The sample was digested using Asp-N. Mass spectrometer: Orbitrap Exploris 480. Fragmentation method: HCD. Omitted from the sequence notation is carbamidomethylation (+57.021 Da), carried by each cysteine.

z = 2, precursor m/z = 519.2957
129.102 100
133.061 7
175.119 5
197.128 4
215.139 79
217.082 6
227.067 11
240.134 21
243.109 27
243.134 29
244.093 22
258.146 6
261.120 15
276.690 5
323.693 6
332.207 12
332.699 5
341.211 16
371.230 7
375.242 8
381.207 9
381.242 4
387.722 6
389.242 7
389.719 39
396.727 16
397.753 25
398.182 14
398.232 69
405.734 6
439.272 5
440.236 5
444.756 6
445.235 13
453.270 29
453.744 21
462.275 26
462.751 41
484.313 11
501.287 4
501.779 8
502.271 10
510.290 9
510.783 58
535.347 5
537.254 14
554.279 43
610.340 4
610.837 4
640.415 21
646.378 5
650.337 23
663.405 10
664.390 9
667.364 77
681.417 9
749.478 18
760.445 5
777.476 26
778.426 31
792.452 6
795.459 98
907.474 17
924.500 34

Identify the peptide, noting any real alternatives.
LEKIRHQN
Est. probability: 99%
Lower-ranked matches: nothing close

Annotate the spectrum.
* 133.061 = y1
* 215.139 = a2
* 240.134 = internal EK-H2O
* 243.109 = y2-H2O
* 243.134 = b2
* 244.093 = y2-NH3
* 258.146 = internal EK
* 261.120 = y2
* 371.230 = b3
* 389.242 = b6(2+)
* 389.719 = y6-NH3(2+)
* 398.182 = y3
* 398.232 = y6(2+)
* 444.756 = b7-NH3(2+)
* 453.270 = b7(2+)
* 462.751 = y7(2+)
* 484.313 = b4
* 510.290 = parent-H2O(2+)
* 510.783 = parent-NH3(2+)
* 535.347 = internal KIRH
* 537.254 = y4-NH3
* 554.279 = y4
* 640.415 = b5
* 650.337 = y5-NH3
* 667.364 = y5
* 749.478 = a6
* 760.445 = b6-NH3
* 777.476 = b6
* 778.426 = y6-NH3
* 795.459 = y6
* 907.474 = y7-NH3
* 924.500 = y7

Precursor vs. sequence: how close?
The computed m/z is 519.2962; the error is therefore -0.9 ppm.

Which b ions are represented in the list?
b2, b3, b4, b5, b6 and b7.